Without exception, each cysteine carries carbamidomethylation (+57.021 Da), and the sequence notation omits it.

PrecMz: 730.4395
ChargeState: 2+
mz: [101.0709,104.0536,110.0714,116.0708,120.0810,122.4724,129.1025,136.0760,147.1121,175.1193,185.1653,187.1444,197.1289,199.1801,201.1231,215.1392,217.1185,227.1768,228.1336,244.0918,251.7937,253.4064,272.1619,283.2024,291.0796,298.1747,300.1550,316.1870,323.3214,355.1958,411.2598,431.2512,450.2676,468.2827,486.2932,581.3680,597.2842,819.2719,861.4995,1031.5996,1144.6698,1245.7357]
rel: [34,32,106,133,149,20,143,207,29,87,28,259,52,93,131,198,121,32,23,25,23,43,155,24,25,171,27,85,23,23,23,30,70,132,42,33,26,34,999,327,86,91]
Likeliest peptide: TLTLGIPVFVMIR 0.99
Molecular formula: C69H118N16O16S; Theoretical neutral mass: 1458.8632 Da; Intensity explained: 67%; Protein: AP-3 complex subunit beta C-terminal domain-containing protein (NEMVEDRAFT_v1g132142, A7SUC1); Location: 189-201; Residues the ladder does not order: T1-L2, P7-I12
Fragment matches:
* 104.0536 = immonium M
* 120.0810 = immonium F
* 175.1193 = y1
* 187.1444 = a2
* 197.1289 = b2-H2O
* 215.1392 = b2
* 272.1619 = internal-TLG
* 298.1747 = b3-H2O
* 316.1870 = b3
* 411.2598 = b4-H2O
* 431.2512 = y7^2
* 468.2827 = b5-H2O
* 486.2932 = b5
* 581.3680 = b6-H2O
* 861.4995 = y7
* 1031.5996 = y9
* 1144.6698 = y10
* 1245.7357 = y11

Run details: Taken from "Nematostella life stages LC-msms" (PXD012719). The origin of the sample is Nematostella vectensis. Enzymatic digestion was performed using trypsin. Which instrument? Q Exactive. Charge deconvolution was applied to those fragments whose charge was readable.